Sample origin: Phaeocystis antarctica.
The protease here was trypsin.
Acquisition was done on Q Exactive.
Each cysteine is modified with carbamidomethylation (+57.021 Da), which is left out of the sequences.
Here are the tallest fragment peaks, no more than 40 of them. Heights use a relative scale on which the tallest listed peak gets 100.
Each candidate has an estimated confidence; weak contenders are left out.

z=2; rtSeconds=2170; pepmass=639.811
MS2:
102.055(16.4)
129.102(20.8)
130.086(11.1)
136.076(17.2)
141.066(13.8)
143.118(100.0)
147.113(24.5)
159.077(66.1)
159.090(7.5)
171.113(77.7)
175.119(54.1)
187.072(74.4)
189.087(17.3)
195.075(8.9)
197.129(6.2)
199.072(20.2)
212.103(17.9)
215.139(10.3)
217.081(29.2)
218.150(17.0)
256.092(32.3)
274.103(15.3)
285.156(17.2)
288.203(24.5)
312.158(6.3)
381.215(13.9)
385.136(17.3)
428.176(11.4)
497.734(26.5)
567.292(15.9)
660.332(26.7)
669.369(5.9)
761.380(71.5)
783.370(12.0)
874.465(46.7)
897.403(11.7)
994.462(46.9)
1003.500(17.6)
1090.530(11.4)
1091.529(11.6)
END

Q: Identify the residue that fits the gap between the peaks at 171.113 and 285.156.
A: Measured gap 114.043 versus residue mass 114.043: a match to asparagine (N).

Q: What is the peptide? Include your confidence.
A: AVNPNSEWYAK (99%)

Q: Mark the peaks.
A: 102.055 immonium E, 129.102 y_1-H2O, 130.086 y_1-NH3, 136.076 immonium Y, 143.118 a_2, 147.113 y_1, 159.090 immonium W, 171.113 b_2, 218.150 y_2, 285.156 b_3, 381.215 y_3, 428.176 internal PNSE, 497.734 y_8(2+), 567.292 y_4, 783.370 y_6, 897.403 y_7, 994.462 y_8

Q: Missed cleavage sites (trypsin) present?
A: No missed sites.

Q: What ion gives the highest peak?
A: m/z 143.118 is assigned as a_2, that is, the first 2 residues (AV), charge 1+, minus CO.